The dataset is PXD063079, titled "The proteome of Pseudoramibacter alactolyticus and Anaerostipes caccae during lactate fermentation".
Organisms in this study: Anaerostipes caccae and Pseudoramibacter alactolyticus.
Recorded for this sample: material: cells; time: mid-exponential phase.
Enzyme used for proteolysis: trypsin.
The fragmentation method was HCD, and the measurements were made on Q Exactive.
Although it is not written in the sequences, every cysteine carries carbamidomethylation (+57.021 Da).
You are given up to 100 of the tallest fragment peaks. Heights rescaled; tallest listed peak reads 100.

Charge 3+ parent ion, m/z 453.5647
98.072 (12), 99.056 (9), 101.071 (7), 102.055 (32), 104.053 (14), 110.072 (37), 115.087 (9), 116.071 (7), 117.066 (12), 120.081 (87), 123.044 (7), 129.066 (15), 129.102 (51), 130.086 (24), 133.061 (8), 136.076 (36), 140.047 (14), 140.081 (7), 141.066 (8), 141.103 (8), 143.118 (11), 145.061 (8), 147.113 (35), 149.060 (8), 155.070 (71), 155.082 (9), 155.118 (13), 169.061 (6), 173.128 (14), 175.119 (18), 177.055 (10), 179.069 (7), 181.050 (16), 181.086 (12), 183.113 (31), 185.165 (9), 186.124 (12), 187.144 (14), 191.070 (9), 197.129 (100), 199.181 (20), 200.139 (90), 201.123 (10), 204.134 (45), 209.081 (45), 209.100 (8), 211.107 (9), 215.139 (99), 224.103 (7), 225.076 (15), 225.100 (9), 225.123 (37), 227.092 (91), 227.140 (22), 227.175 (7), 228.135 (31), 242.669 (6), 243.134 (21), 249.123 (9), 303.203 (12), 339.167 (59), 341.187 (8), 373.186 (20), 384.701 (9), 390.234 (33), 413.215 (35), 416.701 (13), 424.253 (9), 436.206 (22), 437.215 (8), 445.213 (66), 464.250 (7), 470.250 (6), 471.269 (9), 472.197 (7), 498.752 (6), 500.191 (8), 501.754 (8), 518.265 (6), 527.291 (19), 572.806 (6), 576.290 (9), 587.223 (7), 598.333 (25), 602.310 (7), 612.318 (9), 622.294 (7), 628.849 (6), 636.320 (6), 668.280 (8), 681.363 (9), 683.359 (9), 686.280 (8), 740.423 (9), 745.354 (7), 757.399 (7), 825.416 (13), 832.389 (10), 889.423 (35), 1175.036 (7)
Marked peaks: 147.113 y(1) +K, 204.134 y(2) +G, 303.203 y(3) +V, 390.234 y(4) +S, 598.333 y(6) +AH, 745.354 y(7) +M[Oxidation], 373.186 y(7)++, 416.701 y(8)++ +S, 889.423 y(9) +G, 445.213 y(9)++, 501.754 y(10)++ +I, 243.134 b(2) +EL, 527.291 b(5) +NIG, 832.389 b(8) +SM[Oxidation]A, 129.102 y(1)-H2O, 130.086 y(1)-NH3, 186.124 y(2)-H2O, 341.187 y(7)-CH4SO++, 384.701 y(8)-CH4SO++, 825.416 y(9)-CH4SO, 413.215 y(9)-CH4SO++, 436.206 y(9)-H2O++, 225.123 b(2)-H2O, 339.167 b(3)-H2O, 102.055 a(1), 215.139 a(2), 104.053 M immonium, 110.072 H immonium
Candidate sequences: {"ELNIGSM[Oxidation]AHSVGK": "99%"}
PTMs: oxidation on M7 | Calculated monoisotopic mass: 1357.6660 Da | Precursor error: +4.6 ppm | Bond coverage: 11 of 12 | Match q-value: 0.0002 | Protein match: PTS system mannose-specific EIIAB component (ANACAC_03618, B0MJ13) | Organism: Anaerostipes caccae | Order not fixed by the main ion series: E1-L2